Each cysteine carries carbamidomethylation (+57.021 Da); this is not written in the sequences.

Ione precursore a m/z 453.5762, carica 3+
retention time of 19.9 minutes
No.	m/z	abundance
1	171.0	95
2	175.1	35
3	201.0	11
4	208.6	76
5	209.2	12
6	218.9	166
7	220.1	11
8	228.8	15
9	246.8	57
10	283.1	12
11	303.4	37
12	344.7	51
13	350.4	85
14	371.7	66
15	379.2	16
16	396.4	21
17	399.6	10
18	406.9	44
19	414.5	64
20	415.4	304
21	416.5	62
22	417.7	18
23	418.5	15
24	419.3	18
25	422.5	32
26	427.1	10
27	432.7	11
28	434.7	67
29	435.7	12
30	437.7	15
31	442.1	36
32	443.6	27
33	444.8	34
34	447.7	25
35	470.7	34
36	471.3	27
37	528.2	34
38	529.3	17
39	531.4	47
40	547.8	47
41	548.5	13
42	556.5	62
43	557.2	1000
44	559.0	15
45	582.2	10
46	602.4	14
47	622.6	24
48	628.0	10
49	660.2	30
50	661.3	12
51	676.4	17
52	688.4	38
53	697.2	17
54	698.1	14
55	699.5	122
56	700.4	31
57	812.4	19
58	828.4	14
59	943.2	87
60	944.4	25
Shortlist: {"DMGDKLPADLKR": "50%", "DMGDKIPADLKR": "50%"}
Peak identities for the leading candidate:
y10^2	557.2
a2	218.9
y6	699.5
b9	943.2
y6^2	350.4
y4	531.4
y7^2	406.9
y2	303.4
y1	175.1
y6 M+1	700.4
b6	660.2
y11^2	622.6
b6 M+1	661.3

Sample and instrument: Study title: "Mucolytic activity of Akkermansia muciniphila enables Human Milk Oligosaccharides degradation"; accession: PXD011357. The sample was obtained from Akkermansia muciniphila ATCC BAA-835. Experimental condition: strain: Muc T (ATCC BAA-835); material: cells; genotype: wild type; medium: basal medium with 0.5% purified mucin; time: 15 h. Proteins were cut into peptides with trypsin. How were the spectra acquired? On LTQ Orbitrap, using CID. MS2 resolution: low (0.5 m/z tolerance).